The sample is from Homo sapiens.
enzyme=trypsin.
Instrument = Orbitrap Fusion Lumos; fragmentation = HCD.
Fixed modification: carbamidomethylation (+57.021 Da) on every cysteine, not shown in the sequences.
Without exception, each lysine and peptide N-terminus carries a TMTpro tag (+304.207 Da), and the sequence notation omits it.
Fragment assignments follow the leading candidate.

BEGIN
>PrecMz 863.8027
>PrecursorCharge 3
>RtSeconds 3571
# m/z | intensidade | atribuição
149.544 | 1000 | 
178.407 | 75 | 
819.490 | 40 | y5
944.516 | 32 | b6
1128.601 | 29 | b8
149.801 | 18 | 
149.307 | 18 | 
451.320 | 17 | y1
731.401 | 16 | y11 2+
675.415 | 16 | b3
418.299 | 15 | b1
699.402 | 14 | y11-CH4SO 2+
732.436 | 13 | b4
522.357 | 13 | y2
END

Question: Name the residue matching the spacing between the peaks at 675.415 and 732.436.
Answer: Here the gap is 57.021, a match for glycine (G) with its residue mass of 57.021.

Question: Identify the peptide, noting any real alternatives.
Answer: LWAGPDPSPPSLTM[+15.9949]PAEAK [90%]